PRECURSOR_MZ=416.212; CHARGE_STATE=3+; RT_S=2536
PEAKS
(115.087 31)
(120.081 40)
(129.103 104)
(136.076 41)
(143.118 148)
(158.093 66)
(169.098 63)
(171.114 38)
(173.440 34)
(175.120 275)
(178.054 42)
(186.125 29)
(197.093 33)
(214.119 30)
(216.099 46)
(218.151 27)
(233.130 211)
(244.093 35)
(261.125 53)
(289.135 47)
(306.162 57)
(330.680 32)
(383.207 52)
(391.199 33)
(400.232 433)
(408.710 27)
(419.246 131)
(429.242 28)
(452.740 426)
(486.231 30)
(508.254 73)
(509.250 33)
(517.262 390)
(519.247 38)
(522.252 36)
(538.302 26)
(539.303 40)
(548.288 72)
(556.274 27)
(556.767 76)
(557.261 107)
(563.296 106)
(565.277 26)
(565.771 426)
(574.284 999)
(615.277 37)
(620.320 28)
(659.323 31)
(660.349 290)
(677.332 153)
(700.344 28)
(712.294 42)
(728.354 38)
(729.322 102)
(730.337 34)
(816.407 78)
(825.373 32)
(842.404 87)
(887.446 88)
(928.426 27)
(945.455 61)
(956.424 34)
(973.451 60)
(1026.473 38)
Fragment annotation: 175.12 y1, 306.16 y2, 419.25 y3, 548.29 y4, 677.33 y5, 452.74 y7^2, 517.26 y8^2, 574.28 y9^2, 214.12 b2, 158.09 y1-17, 289.14 y2-17, 659.32 y5-18, 816.41 y6-17, 408.71 y6-17^2, 887.45 y7-17, 508.25 y8-18^2, 565.28 y9-18^2, 565.77 y9-17^2, 197.09 b2-17, 186.13 a2, 216.10 int(NE-28), 244.09 int(NE), 486.23 int(EARE)
Top hit: VNEAREELMR 0.99
Modifications: none
Molecular formula: C50H87N17O18S
Calculated monoisotopic mass: 1245.6136 Da
Explained intensity: 56%
Bonds covered: 8 of 9
Measured neutral mass: 1245.614 Da

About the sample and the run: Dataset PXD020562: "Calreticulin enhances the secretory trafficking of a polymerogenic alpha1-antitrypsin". The sample comes from Homo sapiens. Conditions of this sample: strain: Huh7.5; material: hepatoma cells; treatment: transfected with eYFP-ATZ; extract: GFP-Trap pull-down of eYFP-ATZ. Protease for the digest: trypsin. The fragments were produced by HCD.